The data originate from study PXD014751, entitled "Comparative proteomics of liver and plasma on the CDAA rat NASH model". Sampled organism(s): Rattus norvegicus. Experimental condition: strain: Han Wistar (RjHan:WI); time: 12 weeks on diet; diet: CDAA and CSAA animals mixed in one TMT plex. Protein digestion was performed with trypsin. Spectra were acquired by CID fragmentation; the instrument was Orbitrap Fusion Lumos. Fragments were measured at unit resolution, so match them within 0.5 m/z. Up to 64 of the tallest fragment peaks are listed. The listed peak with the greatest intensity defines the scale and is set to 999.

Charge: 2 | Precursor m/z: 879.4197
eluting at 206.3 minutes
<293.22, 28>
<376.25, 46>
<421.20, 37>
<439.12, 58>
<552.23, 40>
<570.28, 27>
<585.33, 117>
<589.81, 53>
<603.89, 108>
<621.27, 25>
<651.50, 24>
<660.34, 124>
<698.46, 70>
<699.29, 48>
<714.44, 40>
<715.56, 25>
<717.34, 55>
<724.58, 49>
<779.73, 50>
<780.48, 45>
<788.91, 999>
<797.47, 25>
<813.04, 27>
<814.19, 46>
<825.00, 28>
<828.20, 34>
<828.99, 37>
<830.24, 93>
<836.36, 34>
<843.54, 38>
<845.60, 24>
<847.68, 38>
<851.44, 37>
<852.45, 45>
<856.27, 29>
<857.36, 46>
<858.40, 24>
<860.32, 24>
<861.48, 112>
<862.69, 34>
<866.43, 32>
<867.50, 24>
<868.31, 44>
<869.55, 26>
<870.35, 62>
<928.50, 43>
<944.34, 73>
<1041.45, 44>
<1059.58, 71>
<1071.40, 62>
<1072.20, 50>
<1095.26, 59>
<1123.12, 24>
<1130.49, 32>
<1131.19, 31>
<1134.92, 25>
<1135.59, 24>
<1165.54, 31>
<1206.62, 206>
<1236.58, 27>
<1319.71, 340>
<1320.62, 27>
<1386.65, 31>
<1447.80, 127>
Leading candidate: [+229.1629]-AAC[+57.0215]GQLNDFLQEY
Match probability: 0.99
Elemental formula: C74[13C]4H117N18[15N]O25S | Precursor error: -2.5 ppm | Intensity explained: 29% | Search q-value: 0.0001 | Precursor neutral mass: 1756.825 Da | Peptide ends: one end was not made by the enzyme
Interpreted peaks: 1319.71 is b10, 1206.62 is b9, 1447.80 is b11, 830.24 is b6, 944.34 is b7, 1059.58 is b8, 439.12 is y3, 717.34 is b5, 814.19 is y6, 928.50 is y7, 552.23 is y4, 421.20 is y3-18, 1386.65 is y11, 1320.62 is b10 M+1